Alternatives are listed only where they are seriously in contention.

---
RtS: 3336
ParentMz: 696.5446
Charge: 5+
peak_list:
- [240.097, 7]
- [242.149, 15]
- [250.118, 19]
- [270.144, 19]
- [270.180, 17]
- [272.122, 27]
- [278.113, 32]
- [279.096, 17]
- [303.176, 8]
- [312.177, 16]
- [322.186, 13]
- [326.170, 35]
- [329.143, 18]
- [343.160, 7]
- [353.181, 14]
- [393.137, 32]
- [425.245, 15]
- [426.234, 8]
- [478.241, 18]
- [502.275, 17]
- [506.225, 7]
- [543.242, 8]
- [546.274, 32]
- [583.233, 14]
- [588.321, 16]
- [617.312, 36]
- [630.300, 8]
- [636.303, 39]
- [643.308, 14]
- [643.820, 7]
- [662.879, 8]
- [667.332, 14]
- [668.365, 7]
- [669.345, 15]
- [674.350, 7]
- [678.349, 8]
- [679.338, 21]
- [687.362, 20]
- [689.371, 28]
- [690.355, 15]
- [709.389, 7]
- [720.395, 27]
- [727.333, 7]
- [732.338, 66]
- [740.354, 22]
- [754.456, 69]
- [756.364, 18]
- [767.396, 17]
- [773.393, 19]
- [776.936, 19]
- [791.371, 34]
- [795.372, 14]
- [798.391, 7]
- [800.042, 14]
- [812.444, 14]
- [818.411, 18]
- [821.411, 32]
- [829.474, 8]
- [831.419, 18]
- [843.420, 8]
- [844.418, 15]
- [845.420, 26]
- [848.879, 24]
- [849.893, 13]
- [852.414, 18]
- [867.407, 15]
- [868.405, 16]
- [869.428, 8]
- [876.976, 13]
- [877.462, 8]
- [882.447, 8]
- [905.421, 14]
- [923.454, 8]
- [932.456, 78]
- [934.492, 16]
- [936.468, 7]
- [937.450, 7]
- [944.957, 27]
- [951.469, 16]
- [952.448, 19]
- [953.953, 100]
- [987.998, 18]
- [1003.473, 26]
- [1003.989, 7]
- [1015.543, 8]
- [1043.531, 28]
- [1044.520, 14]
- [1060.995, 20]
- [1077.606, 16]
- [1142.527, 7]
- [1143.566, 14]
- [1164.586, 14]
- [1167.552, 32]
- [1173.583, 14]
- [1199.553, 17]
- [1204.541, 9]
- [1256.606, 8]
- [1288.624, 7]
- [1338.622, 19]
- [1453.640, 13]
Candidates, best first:
1. GVDVDNVGLVINYDVPIDKDGNPDHETYLHR - 0.99
Modified residues: none; Formula: C152H232N42O52; Mass error: +1.9 ppm; Cleavages seen: 19 of 30; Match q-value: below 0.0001; Protein match: Helicase C-terminal domain-containing protein (PTTT1_LOCUS40865, A0A8J9X857); Protein positions: 95-125; Observed mass: 3477.687 Da
Peak labels:
int(VGL) 270.180
b3 272.122
y2 312.177
int(PID) 326.170
int(VDN) 329.143
b4-H2O 353.181
int(NYD) 393.137
y7++ 478.241
int(INYD) 506.225
b6-NH3 583.233
y4 588.321
y16+++ 636.303
y5 689.371
y12++ 727.333
b8 756.364
y13++ 791.371
y20+++ 800.042
y6 818.411
y14++ 848.879
b9-NH3 852.414
b9 869.428
y15++ 905.421
y7-H2O 937.450
y16-H2O++ 944.957
b10-NH3 951.469
y16++ 953.953
y17++ 1003.473
y18++ 1060.995
y19++ 1142.527
y9 1167.552
y20++ 1199.553
y11 1338.622
y12 1453.640

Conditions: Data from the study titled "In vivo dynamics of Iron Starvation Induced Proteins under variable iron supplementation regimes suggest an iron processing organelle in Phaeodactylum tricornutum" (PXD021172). Biological source: Phaeodactylum tricornutum. Experimental condition: material: cells. Proteolytic enzyme: trypsin. What were the spectra measured on? Q Exactive Plus.